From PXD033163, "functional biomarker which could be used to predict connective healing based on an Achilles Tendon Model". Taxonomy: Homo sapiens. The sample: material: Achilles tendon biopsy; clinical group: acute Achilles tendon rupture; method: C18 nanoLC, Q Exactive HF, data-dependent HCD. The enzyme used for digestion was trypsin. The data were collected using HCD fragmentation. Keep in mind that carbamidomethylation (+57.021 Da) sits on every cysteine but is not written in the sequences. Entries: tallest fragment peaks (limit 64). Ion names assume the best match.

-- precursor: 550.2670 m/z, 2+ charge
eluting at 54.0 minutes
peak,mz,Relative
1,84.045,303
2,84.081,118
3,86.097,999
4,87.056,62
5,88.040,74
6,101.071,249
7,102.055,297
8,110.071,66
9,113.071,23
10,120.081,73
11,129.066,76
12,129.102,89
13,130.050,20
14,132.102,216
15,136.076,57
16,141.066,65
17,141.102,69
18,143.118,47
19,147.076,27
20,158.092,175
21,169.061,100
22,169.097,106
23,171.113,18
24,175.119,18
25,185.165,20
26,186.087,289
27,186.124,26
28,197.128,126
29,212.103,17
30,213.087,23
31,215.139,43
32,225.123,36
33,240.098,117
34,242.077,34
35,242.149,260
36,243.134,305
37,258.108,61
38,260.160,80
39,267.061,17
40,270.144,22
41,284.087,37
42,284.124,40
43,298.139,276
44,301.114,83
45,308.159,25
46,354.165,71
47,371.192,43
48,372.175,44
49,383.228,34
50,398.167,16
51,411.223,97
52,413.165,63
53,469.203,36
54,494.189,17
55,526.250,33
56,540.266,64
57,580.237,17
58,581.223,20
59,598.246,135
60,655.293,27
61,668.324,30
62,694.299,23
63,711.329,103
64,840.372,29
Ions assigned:
y1: 132.10
y2: 260.16
b2: 186.09
b3: 301.11
b4: 398.17
b5: 469.20
b6: 598.25
b7: 711.33
b8: 840.37
y2-H2O: 242.15
y2-NH3: 243.13
y3-H2O: 371.19
y3-NH3: 372.18
b2-NH3: 169.06
b3-NH3: 284.09
b6-H2O: 580.24
b6-NH3: 581.22
b7-NH3: 694.30
a1: 87.06
a2: 158.09
internal PA-CO: 141.10
internal PA: 169.10
internal DP: 213.09
internal EQ-H2O: 240.10
internal EQ: 258.11
internal ADP: 284.12
internal PAE: 298.14
internal PAEL: 411.22
internal DPAE: 413.17
internal PAELE: 540.27
internal PAELEQ: 668.32
imm. E-H2O: 84.05
imm. L/I: 86.10
imm. D: 88.04
imm. Q: 101.07
imm. E: 102.06
Leading candidate: NADPAELEQI [0.99]
Elemental formula: C46H74N12O19
Theoretical neutral mass: 1098.5193 Da
Matched intensity: 80%
Cleavages seen: 8 of 9
Protein's organism: Homo sapiens
Neutral mass: 1098.519 Da
Termini: one end was not made by the enzyme
Stretches of unproven order: N1-A2